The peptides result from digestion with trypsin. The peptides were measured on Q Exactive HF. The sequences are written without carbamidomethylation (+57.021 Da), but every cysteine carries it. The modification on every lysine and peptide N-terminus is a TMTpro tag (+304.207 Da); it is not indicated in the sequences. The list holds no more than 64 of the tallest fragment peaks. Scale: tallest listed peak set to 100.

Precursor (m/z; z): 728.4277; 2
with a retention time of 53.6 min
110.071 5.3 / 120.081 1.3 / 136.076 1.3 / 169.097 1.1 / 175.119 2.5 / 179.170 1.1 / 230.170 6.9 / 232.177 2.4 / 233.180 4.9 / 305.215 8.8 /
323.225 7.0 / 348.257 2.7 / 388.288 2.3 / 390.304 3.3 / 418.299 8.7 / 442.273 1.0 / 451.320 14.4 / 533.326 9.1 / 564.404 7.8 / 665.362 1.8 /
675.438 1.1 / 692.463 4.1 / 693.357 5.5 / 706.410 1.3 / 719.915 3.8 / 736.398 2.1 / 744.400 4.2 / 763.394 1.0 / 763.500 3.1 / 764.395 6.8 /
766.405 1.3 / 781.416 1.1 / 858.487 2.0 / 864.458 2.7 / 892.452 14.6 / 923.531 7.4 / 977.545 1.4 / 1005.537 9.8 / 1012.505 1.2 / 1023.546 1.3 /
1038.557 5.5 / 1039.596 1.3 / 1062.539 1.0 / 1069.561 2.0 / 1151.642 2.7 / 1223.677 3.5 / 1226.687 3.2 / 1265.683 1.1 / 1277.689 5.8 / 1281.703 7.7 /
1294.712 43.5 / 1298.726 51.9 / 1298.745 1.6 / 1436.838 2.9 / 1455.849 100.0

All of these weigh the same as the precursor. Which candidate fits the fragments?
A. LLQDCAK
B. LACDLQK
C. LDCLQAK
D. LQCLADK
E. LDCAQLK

E, sequence LDCAQLK. b and y ions matched in the spectrum: 4 for A, 6 for B, 8 for C, 4 for D and 12 for E.

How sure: 0.99
Peak annotations:
m/z 1455.849: precursor
m/z 892.452: b5
m/z 451.320: y1
m/z 1005.537: b6
m/z 533.326: b2
m/z 305.215: intact tag
m/z 418.299: b1
m/z 564.404: y2
m/z 923.531: y5
m/z 764.395: b4
m/z 1038.557: y6
m/z 693.357: b3
m/z 692.463: y3
m/z 719.915: precursor-NH3++
m/z 390.304: a1
m/z 763.500: y4
m/z 864.458: a5
m/z 736.398: a4
m/z 665.362: a3
m/z 977.545: a6
m/z 675.438: y3-NH3